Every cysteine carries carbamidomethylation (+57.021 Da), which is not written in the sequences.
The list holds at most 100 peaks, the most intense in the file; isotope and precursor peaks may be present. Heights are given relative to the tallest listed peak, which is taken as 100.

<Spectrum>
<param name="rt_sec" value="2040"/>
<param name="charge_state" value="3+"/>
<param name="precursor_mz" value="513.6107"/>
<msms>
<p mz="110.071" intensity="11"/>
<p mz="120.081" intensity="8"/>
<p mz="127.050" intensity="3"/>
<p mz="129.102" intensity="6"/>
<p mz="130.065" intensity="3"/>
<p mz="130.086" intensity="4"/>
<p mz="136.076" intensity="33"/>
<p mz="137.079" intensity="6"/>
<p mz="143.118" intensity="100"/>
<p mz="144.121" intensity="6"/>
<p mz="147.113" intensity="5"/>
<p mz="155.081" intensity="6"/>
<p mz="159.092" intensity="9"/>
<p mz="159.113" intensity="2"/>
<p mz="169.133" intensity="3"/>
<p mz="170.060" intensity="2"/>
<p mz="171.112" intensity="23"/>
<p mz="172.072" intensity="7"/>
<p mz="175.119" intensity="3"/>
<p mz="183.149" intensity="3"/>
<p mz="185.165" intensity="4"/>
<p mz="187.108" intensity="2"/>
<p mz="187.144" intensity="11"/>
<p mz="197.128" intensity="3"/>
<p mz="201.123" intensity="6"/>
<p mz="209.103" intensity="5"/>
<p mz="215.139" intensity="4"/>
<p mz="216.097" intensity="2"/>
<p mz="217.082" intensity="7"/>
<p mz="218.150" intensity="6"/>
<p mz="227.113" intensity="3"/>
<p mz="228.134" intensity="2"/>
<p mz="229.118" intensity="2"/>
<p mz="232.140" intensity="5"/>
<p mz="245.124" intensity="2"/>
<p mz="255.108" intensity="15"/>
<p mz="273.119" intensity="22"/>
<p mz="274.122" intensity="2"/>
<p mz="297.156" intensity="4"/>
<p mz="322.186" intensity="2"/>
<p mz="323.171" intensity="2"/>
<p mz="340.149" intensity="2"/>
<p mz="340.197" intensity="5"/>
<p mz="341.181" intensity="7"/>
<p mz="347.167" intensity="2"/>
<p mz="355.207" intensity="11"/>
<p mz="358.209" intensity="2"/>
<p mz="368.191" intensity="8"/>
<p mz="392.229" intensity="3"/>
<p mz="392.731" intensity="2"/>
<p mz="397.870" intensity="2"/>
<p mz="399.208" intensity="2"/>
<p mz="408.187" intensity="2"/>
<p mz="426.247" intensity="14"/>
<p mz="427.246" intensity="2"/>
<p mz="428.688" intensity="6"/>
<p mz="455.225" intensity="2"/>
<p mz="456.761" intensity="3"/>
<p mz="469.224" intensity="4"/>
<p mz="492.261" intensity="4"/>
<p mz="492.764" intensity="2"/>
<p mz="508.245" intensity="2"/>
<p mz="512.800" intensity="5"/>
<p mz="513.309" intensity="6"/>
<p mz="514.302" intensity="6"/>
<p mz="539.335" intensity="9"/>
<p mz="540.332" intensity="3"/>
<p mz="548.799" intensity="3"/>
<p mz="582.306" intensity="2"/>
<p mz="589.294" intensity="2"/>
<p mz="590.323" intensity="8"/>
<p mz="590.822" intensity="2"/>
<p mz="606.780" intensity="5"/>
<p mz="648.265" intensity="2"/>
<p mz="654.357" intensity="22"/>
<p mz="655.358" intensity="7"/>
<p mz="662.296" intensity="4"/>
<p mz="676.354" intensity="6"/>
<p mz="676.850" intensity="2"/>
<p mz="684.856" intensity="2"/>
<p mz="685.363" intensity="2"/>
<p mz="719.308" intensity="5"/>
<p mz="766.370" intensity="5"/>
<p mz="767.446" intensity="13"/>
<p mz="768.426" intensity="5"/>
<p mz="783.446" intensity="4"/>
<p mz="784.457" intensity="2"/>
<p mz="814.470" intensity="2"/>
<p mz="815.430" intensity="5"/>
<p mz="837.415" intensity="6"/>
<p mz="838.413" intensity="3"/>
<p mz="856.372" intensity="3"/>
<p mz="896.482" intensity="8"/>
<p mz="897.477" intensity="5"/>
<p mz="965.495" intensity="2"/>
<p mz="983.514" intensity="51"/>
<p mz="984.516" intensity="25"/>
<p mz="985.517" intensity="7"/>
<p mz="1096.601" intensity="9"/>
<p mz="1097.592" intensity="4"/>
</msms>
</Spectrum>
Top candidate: GLGNTISELDIAHAK (99%)
Theoretical neutral mass: 1537.8100 Da
Mass error: +0.2 ppm
Cleavages seen: 12 of 14
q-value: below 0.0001
Protein match: Isochorismatase domain-containing protein 1 (NEZAVI_LOCUS9202, A0A9P0HD56)
Position in protein: 63-77
Protein's organism: Nezara viridula
Observed mass: 1537.810 Da
Peak labels: a2 (143.12), y9 (983.51), y9 M+1 (984.52), b2 (171.11), internal GNT (273.12), y6 (654.36), internal GNT-H2O (255.11), y4 (426.25), y7 (767.45), y3 (355.21), internal TI-CO (187.14), imm(H) (110.07), y5 (539.34), y10 (1096.60), y8 (896.48), y11-H2O++ (590.32), y9 M+2 (985.52), y6 M+1 (655.36), internal GN (172.07), internal SE (217.08), a2 M+1 (144.12), y1-H2O (129.10), y2-NH3 (201.12), y2 (218.15), y13-NH3++ (676.35), internal AH (209.10), y1 (147.11), y1-NH3 (130.09), internal TI (215.14), y9++ (492.26), internal TI-H2O (197.13), y10++ (548.80), b3 (228.13), internal GNT M+1 (274.12), internal LD (229.12), internal NT (216.10), y13++ (684.86), internal IAH (322.19), y9-H2O (965.50), y9++ M+1 (492.76), y13-NH3++ M+1 (676.85), y4 M+1 (427.25), y13++ M+1 (685.36), y11-H2O++ M+1 (590.82)

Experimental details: The sample comes from Nezara viridula. Salivary glands from four mature females dissected, crushed and sonicated in extraction buffer; reduced, alkylated, cleaned up with a 2D Clean-Up Kit, digested in solution with trypsin; LC-MS/MS on Q Exactive Plus, positive ion mode. Conditions of this sample: material: salivary glands; sex and stage: mature female; extract: soluble protein extract, trypsin digest. Proteins were digested with trypsin. MS instrument: Q Exactive Plus.